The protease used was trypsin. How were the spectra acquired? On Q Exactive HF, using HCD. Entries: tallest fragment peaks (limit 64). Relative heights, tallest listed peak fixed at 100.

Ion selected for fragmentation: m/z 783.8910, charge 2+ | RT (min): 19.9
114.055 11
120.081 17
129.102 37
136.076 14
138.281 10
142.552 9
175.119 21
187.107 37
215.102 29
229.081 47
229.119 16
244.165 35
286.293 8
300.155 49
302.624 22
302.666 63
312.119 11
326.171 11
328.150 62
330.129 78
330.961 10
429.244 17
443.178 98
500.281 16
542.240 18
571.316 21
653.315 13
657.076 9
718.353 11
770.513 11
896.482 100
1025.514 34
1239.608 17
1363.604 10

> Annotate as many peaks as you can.
244.165 y2 +PK; 429.244 y4 +GQ; 500.281 y5 +A; 571.316 y6 +A; 896.482 y9 +PEV; 1025.514 y10 +E; 1239.608 y12 +DV; 114.055 b1 +[Acetyl]-A; 229.081 b2 +D; 328.150 b3 +V; 443.178 b4 +D; 542.240 b5 +V; 129.102 y1-H2O; 718.353 y14-H2O^2; 300.155 a3; 187.107 internal-DV-CO; 215.102 internal-DV; 229.119 internal-VE; 326.171 internal-VEP; 330.129 internal-DVD

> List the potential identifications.
[Acetyl]-ADVDVEPEVAAGQPK
Estimated probability: 99%

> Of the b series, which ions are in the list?
b1, b2, b3, b4 and b5.

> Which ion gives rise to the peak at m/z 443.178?
The identity of the m/z 443.178 peak is b4: the first 4 residues (ADVD), charge 1+.